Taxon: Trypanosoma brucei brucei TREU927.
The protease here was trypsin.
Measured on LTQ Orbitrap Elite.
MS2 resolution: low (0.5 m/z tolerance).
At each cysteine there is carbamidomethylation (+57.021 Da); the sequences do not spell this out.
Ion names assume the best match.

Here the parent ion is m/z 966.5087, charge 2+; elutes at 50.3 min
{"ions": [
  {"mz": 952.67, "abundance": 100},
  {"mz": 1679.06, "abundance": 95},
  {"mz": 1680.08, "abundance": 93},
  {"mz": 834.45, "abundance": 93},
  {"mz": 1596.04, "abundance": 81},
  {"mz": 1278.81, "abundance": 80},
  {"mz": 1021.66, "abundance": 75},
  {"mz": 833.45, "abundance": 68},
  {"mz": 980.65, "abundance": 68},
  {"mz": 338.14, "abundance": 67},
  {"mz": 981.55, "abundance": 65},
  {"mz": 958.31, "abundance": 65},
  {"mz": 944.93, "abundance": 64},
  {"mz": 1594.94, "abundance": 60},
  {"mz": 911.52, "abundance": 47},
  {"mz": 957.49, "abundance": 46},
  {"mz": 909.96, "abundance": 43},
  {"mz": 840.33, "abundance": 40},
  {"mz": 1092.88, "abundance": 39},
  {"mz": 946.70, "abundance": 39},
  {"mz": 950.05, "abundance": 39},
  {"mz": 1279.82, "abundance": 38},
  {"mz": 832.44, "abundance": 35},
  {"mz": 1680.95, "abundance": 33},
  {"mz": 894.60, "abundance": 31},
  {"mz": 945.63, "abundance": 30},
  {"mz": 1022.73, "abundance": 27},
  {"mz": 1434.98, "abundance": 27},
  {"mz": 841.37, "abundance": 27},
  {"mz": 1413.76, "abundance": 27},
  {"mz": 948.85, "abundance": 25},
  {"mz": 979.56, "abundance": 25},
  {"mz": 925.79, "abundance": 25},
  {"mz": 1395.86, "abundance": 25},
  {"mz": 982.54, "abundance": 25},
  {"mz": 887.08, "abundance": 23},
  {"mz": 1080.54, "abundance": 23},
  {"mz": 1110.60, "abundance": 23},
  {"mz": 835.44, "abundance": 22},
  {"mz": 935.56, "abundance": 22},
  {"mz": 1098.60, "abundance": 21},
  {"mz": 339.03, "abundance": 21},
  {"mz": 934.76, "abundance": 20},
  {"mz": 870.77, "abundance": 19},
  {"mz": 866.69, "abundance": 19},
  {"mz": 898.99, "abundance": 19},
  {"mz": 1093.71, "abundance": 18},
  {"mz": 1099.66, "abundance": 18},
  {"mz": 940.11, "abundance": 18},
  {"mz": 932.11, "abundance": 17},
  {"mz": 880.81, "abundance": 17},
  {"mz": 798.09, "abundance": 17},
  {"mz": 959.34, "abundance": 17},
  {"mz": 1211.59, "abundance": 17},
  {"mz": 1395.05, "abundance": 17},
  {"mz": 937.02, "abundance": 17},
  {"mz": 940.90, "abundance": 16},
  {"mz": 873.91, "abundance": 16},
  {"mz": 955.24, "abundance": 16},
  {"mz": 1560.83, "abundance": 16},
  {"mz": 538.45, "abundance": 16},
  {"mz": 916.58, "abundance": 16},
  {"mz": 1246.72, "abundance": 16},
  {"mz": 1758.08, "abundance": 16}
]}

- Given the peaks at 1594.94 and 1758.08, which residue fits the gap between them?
  Observed 163.14, residue mass 163.06, matched to tyrosine (Y).

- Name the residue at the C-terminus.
  R = arginine.

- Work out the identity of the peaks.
  1679.06 (y15), 1680.08 (y15 iso1), 1278.81 (y11), 1021.66 (y9), 338.14 (y2), 1594.94 (b15), 911.52 (b8), 957.49 (prec-H2O^2+), 840.33 (y15^2+ or b7), 1092.88 (y10), 1279.82 (y11 iso1), 1022.73 (y9 iso1), 1434.98 (y13), 1093.71 (y10 iso1), 798.09 (b15^2+), 1395.05 (b13), 538.45 (y4 or b5-NH3), 1758.08 (b16)

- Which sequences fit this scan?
  PRPFGVWAPATTLAEYR
Chance of being right: 99%

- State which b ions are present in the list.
  b8, b13, b15 and b16.

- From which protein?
  Cytochrome c oxidase VII, putative (Tb03.1J15.440, Q57XX4), residues 2 to 18.

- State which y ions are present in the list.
  y2, y9, y10, y11, y13 and y15.

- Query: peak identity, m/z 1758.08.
  That's b16 at m/z 1758.08, in other words the first 16 residues (PRPFGVWAPATTLAEY), charge 1+.